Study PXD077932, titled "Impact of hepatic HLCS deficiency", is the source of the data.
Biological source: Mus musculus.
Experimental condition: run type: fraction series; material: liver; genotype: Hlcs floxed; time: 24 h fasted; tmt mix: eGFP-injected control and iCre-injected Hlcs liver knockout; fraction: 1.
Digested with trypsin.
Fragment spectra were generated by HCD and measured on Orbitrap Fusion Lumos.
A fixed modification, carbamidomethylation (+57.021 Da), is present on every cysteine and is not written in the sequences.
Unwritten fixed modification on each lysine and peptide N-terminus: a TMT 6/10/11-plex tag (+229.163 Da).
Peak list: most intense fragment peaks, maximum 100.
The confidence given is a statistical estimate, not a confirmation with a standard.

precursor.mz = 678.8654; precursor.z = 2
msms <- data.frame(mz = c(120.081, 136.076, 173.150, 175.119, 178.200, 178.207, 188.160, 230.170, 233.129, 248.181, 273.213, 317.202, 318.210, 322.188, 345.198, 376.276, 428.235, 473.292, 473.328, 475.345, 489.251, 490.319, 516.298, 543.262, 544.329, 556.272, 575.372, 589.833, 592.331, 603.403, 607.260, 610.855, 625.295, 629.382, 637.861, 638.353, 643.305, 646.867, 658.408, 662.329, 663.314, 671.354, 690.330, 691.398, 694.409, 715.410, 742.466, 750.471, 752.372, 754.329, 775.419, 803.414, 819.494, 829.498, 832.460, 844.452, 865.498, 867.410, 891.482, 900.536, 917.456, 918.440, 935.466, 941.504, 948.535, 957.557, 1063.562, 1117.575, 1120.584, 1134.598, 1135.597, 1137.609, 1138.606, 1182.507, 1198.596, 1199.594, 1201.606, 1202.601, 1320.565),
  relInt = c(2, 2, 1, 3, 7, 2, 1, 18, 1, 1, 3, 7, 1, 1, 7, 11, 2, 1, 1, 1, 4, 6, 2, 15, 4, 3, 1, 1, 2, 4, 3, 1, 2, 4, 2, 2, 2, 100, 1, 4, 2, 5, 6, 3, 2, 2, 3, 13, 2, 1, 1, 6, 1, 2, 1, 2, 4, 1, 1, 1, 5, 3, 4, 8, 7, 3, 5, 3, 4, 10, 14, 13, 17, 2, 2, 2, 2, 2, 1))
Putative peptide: DM(ox)DFLNK (prob. 99%)
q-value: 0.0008 | Protein match: Phosphatidylinositol 5-phosphate 4-kinase type-2 gamma (Pip4k2c, Q91XU3) | Protein's organism: Mus musculus | Measured neutral mass: 1355.716 Da
Peak identities:
- 120.08: imm. F
- 230.17: cleaved tag
- 317.20: a1
- 345.20: b1
- 376.28: y1
- 428.24: b2-64
- 473.29: y2-17
- 490.32: y2
- 543.26: b3-64
- 603.40: y3
- 607.26: b3
- 646.87: prec-64^2+
- 690.33: b4-64
- 750.47: y4
- 754.33: b4
- 803.41: b5-64
- 865.50: y5
- 867.41: b5
- 917.46: b6-64
- 948.54: y6-64
Apparently also in the isolation window: AQSLLSAGHPEGEQIIR, charge 3, m/z 679.04; its peaks: y1 175.12, b3 516.30, b4 629.38, y6 715.41, b5 742.47, b6 829.50, y7 844.45, b7 900.54, y8 941.50, b8 957.56